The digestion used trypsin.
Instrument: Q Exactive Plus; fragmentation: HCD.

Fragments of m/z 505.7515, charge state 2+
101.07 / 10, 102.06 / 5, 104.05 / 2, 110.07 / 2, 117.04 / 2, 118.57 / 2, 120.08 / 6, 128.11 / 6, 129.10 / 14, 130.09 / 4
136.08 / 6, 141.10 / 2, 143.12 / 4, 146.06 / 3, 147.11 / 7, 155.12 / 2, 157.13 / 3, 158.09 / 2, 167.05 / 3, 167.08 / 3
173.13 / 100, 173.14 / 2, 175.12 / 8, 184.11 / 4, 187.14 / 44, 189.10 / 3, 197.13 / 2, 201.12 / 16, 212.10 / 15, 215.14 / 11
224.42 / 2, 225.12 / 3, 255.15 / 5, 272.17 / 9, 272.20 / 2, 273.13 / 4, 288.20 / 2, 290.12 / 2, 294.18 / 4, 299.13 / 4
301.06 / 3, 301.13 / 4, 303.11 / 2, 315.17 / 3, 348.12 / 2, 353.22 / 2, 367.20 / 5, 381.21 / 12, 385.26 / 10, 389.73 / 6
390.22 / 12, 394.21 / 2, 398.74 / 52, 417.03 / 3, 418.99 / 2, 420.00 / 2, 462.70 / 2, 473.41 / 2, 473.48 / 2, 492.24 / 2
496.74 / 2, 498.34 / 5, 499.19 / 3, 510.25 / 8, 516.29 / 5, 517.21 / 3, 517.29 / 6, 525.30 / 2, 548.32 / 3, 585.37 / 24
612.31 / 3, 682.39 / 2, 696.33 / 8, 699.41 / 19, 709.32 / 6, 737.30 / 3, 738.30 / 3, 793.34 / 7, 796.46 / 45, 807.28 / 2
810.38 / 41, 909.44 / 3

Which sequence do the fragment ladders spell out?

The 2+ precursor at m/z 505.7515 corresponds to a neutral mass of 1009.488 Da.

The y ions, taken from the C-terminus, build up from water plus a proton (19.018):
y1 147.11: +128.09 = K
y2 294.18: +147.07 = F
y3 381.21: +87.03 = S
y4 510.25: +129.04 = E
y5 696.33: +186.08 = W
y6 810.38: +114.05 = N
y7 909.44: +99.06 = V
Whole peptide (MH+) minus the last y ion: 101.06 = T

b fragments, read from the N-terminus, starting with one proton (1.007):
b2 201.12: +200.11 = possibly L/I + S, or T + V
b3 315.17: +114.05 = N

The peptide in the match is TVNWESFK, at 1009.487 Da by calculation.

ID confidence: 0.99
Fragment ions: 147.11: y1 | 294.18: y2 | 381.21: y3 | 510.25: y4 | 696.33: y5 | 810.38: y6 | 909.44: y7 | 201.12: b2 | 315.17: b3 | 129.10: y1-H2O | 130.09: y1-NH3 | 492.24: y4-H2O | 793.34: y6-NH3 | 173.13: a2 | 496.74: precursor-H2O++ | 102.06: Imm-E | 120.08: Imm-F
Likely also present: TLPNSIIPR [z=2] - 175.12: y1 | 215.14: b2 | 272.17: y2 | 385.26: y3 | 498.34: y4 | 585.37: y5 | 699.41: y6 | 796.46: y7